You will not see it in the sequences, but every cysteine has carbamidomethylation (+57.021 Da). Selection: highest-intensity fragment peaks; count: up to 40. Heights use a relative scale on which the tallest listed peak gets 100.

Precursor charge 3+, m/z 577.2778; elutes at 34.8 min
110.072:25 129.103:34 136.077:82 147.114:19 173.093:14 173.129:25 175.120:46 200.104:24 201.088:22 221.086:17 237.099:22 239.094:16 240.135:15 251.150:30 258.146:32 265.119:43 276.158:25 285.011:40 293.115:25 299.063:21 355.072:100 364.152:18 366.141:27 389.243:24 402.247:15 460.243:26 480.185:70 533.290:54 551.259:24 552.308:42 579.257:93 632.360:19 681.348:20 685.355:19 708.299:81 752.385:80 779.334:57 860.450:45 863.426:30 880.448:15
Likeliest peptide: [+42.0106]-GHENVEAAQAEYIEK
Match confidence: very high, 99%
Other candidates: n/a
Mods: acetylation on the N-terminus
Elemental formula: C74H112N20O28
Calculated monoisotopic mass: 1728.7955 Da
Precursor mass error: +9.3 ppm
Protein match: Propionyl-CoA carboxylase beta chain, mitochondrial (PCCB, P05166)
Protein positions: 475-489
Protein's organism: Homo sapiens
Ion assignments:
110.072 → imm(H)
129.103 → y1-H2O+
136.077 → imm(Y)
147.114 → y1+
173.093 → internal-EA-CO
200.104 → internal-AQ
201.088 → internal-EA
237.099 → b2+
258.146 → y2-H2O+
265.119 → internal-EY-CO
276.158 → y2+
293.115 → internal-EY
364.152 → internal-AEY
366.141 → b3+
389.243 → y3+
480.185 → b4+
551.259 → a5+
552.308 → y4+
579.257 → b5+
681.348 → y5+
708.299 → b6+
752.385 → y6+
779.334 → b7+
863.426 → y7-NH3+
880.448 → y7+

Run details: The sample was taken from Homo sapiens. Proteolysis: trypsin. Dissociation method: HCD.